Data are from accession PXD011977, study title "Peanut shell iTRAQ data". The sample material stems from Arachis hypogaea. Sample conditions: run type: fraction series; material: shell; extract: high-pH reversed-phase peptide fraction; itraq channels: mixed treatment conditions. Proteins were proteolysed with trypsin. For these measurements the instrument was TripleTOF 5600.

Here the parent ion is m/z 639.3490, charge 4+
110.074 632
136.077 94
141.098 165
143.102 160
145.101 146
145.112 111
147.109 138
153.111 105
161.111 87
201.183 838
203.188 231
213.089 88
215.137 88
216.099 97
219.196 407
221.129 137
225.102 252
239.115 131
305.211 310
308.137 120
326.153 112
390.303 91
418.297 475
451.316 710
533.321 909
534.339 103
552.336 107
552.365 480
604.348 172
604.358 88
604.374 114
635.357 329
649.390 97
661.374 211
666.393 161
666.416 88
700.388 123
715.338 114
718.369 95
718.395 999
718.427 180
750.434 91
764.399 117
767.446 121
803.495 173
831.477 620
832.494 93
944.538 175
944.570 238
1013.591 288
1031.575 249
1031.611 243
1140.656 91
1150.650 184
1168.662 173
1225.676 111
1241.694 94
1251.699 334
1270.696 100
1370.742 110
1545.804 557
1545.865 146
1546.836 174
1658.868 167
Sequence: (+304.21)-LDAGGILSHTFELETNTK(+304.21) (almost certain, 99%)
Modified residues: an iTRAQ 8-plex tag on the N-terminus and an iTRAQ 8-plex tag on K18
Elemental formula: C99[13C]14H184N28[15N]2O36
Monoisotopic mass: 2553.3900 Da
Precursor mass error: -9.0 ppm
Matched intensity: 60%
Cleavages seen: 15 of 17
Precursor neutral mass: 2553.367 Da
Annotated peaks:
  110.074 imm(H)
  239.115 int. HT
  305.211 cleaved tag
  390.303 a1
  418.297 b1
  451.316 y1
  533.321 b2
  552.365 y2
  604.358 b3
  635.357 b10(2+)
  649.390 y3-NH3
  661.374 b4
  666.416 y3
  700.388 b5-H2O
  718.395 b5
  750.434 y4-NH3
  764.399 b12-H2O(2+)
  767.446 y4
  803.495 a6
  831.477 b6
  944.570 b7
  1013.591 b8-H2O
  1031.611 b8
  1140.656 a9
  1150.650 b9-H2O
  1168.662 b9
  1251.699 b10-H2O
  1545.804 b12